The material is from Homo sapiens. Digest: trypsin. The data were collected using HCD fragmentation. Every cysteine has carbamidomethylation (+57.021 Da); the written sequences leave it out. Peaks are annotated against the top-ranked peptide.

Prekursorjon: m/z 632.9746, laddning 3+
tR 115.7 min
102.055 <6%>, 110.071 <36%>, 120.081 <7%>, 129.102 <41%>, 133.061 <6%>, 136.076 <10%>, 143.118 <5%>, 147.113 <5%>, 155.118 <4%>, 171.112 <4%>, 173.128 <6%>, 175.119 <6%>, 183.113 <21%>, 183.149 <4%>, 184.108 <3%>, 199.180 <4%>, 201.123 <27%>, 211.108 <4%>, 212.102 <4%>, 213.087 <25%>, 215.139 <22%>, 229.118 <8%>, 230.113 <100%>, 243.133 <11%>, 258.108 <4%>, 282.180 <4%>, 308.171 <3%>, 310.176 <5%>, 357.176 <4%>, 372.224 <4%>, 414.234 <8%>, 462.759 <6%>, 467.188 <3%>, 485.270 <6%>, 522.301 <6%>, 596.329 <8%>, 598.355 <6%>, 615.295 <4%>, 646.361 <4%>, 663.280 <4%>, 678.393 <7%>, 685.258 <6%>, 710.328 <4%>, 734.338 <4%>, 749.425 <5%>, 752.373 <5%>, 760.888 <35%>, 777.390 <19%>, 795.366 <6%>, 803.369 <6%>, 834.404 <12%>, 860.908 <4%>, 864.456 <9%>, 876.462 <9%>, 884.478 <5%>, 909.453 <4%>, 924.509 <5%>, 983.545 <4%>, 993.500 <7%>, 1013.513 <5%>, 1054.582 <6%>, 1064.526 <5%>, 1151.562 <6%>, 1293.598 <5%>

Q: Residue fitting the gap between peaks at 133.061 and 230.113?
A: Gap 97.052: proline (P), residue mass 97.053.

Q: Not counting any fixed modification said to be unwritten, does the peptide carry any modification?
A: The answer is yes: oxidation on M16.

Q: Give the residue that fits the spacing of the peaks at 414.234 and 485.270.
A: A residue mass of 71.037, that of alanine (A), matches the observed gap of 71.036.

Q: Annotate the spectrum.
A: [(133.061, "y1 +N"), (230.113, "y2 +P"), (414.234, "b4"), (485.270, "b5 +A"), (598.355, "b6 +L"), (884.478, "b9 +TNA"), (983.545, "b10 +V"), (1054.582, "b11 +A"), (596.329, "b12^2 +H"), (760.888, "b15^2 +VDD"), (834.404, "b16^2 +M[Oxidation]"), (212.102, "y2-H2O"), (213.087, "y2-NH3"), (282.180, "b3-NH3"), (752.373, "b15-NH3^2"), (143.118, "VA-CO internal"), (171.112, "VA internal"), (215.139, "LT internal"), (258.108, "ADA internal"), (308.171, "VAH internal"), (357.176, "VADA internal"), (467.188, "HVDD internal"), (110.071, "Imm-H")]

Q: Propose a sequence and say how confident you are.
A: KVADALTNAVAHVDDM[Oxidation]PN, 99%